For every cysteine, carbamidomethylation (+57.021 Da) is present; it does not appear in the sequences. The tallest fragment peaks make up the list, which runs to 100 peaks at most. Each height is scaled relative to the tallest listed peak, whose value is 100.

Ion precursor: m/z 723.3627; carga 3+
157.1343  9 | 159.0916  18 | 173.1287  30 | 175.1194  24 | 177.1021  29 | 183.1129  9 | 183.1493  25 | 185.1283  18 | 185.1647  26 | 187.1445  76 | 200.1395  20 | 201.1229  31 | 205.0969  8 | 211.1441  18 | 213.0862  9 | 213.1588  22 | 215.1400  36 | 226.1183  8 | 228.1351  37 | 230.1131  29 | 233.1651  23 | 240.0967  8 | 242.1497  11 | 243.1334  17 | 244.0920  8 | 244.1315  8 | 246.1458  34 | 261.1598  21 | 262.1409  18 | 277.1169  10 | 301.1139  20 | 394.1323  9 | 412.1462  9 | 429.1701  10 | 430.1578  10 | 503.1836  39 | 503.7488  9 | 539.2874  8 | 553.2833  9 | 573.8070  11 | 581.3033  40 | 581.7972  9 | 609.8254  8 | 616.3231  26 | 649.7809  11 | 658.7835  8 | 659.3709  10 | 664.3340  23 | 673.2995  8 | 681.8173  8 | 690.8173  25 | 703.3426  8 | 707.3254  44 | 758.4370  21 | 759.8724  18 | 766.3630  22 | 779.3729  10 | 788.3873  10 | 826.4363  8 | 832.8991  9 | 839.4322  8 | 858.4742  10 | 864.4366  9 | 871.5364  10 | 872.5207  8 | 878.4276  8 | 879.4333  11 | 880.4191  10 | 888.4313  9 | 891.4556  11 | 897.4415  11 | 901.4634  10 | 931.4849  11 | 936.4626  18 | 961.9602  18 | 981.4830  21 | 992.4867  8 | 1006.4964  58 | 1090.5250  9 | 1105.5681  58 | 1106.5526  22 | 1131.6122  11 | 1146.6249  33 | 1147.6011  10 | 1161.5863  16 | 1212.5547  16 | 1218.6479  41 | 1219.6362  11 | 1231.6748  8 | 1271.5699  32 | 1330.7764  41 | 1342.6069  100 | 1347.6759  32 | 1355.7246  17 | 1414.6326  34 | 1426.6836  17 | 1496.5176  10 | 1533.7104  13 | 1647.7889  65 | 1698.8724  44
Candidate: no peptide assigned
Neutral mass: 2167.066 Da

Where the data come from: Sampled organism(s): Arabidopsis thaliana. Conditions of this sample: strain: Col-0; material: root; treatment: biotin 150 µM, 1 h; extract: streptavidin pull-down of biotinylated proteins. Peptides were produced with trypsin as the protease. Data were collected on Q Exactive HF. Fragment m/z values are singly charged equivalents where a charge could be assigned, and as recorded otherwise.